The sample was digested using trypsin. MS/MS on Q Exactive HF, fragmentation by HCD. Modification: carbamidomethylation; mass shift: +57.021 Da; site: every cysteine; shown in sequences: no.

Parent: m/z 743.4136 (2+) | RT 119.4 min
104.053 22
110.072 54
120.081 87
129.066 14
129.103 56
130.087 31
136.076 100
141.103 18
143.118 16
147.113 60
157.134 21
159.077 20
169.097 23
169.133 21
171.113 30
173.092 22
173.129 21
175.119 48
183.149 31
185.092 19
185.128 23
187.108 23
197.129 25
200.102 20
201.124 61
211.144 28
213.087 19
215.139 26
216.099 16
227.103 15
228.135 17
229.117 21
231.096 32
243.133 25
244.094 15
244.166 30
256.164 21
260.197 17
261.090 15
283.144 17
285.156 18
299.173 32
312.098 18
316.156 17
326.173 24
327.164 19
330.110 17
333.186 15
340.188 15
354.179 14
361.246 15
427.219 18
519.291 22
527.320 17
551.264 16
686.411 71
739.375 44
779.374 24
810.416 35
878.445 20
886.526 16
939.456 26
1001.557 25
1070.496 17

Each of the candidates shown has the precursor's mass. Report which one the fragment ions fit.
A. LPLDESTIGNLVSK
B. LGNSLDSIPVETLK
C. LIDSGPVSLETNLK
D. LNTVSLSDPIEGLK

The answer is B.

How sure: near certain, 99%
Assigned peaks:
| m/z | ion |
|---|---|
| 686.411 | y6 |
| 147.113 | y1 |
| 129.103 | y1-H2O |
| 130.087 | y1-NH3 |
| 171.113 | b2 |
| 1001.557 | y9 |
| 285.156 | b3 |
| 260.197 | y2 |
| 143.118 | a2 |
| 886.526 | y8 |
| 361.246 | y3 |
| 354.179 | b4-H2O |